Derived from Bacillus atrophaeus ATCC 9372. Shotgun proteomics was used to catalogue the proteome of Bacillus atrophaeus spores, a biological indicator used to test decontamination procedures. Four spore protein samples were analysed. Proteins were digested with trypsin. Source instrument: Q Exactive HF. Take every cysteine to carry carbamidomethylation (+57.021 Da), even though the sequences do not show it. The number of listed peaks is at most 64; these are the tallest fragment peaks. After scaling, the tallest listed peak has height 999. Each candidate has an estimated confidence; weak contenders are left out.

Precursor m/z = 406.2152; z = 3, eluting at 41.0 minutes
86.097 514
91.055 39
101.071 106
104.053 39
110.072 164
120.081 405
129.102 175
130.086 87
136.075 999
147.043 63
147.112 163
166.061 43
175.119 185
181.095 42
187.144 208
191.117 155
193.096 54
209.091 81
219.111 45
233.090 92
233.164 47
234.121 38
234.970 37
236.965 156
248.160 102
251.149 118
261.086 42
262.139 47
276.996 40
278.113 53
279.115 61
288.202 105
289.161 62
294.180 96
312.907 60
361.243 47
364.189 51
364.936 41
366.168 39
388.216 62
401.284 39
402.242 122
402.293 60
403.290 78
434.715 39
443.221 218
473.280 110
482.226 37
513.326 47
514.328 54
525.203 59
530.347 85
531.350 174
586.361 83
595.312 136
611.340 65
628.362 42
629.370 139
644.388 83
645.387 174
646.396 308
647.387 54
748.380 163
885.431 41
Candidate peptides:
  AFIHGTNDITK, 99%
PTMs: none
Chemical formula: C54H85N15O17
Calculated monoisotopic mass: 1215.6248 Da
Precursor error: -0.8 ppm
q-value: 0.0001
From protein: Thiamine/molybdopterin biosynthesis ThiF/MoeB-like protein (BATR1942_03495, A0ABN3Z9S9)
Residues: 316-326
Peak annotations:
86.097  Imm-L/I
120.081  Imm-F
443.221  y8(2+)
129.102  y1-H2O
110.072  Imm-H
748.380  y7
147.112  y1
191.117  a2
248.160  y2
130.086  y1-NH3
361.243  y3
219.111  b2
885.431  y8
434.715  y8-NH3(2+)